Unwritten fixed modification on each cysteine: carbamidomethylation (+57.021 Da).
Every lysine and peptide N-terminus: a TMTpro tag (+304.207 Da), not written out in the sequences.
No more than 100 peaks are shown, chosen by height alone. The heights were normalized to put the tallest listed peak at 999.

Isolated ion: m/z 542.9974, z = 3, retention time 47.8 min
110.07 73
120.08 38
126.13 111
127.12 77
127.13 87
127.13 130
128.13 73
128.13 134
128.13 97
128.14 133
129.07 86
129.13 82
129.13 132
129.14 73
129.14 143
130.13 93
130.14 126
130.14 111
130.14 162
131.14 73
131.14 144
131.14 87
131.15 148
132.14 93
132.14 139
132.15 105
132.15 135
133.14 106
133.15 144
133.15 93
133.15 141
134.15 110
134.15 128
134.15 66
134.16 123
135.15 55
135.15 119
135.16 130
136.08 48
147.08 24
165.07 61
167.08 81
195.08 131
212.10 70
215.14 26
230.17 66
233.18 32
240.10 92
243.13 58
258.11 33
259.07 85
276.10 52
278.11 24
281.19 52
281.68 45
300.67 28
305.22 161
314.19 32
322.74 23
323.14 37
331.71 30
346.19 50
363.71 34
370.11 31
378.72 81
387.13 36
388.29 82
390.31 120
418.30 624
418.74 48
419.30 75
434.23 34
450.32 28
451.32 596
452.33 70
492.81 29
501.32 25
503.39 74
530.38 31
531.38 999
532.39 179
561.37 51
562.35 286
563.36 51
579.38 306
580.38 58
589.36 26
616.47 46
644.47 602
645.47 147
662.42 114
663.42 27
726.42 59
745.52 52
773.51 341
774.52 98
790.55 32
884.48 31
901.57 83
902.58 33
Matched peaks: 126.13: reporter ion | 127.12: reporter ion | 127.13: reporter ion | 127.13: reporter ion | 128.13: reporter ion | 128.13: reporter ion | 128.13: reporter ion | 128.14: reporter ion | 129.13: reporter ion | 129.13: reporter ion | 129.14: reporter ion | 129.14: reporter ion | 130.13: reporter ion | 130.14: reporter ion | 130.14: reporter ion | 130.14: reporter ion | 131.14: reporter ion | 131.14: reporter ion | 131.14: reporter ion | 131.15: reporter ion | 132.14: reporter ion | 132.14: reporter ion | 132.15: reporter ion | 132.15: reporter ion | 133.14: reporter ion | 133.15: reporter ion | 133.15: reporter ion | 133.15: reporter ion | 134.15: reporter ion | 134.15: reporter ion | 134.15: reporter ion | 134.16: reporter ion | 135.15: reporter ion | 135.15: reporter ion | 135.16: reporter ion | 215.14: int. LE-CO | 240.10: int. EQ-H2O | 243.13: int. LE | 258.11: int. EQ | 276.10: int. QM[Oxidation] | 281.68: y2-NH3++ | 305.22: tag ion | 331.71: y3-CH4SO++ | 363.71: y3++ | 390.31: a1 | 418.30: b1 | 419.30: b1 isotope | 451.32: y1 | 452.33: y1 isotope | 503.39: a2 | 531.38: b2 | 532.39: b2 isotope | 561.37: y2-H2O | 562.35: y2-NH3 | 563.36: y2-NH3 isotope | 579.38: y2 | 580.38: y2 isotope | 616.47: a3 | 644.47: b3 | 645.47: b3 isotope | 662.42: y3-CH4SO | 663.42: y3-CH4SO isotope | 726.42: y3 | 745.52: a4 | 773.51: b4 | 774.52: b4 isotope | 901.57: b5 | 902.58: b5 isotope
Possible identities:
1) LILEQM[Oxidation]QK | very strong
Modified residues: oxidation on M6 | Share of listed intensity explained: 86% | Cleavages seen: 7 of 7 | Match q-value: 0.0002 | Species: Homo sapiens | Order not shown by the fragments: none

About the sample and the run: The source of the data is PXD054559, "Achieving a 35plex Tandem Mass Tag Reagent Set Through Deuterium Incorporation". Species: Homo sapiens. Digestion was done with trypsin. The method of fragmentation was HCD.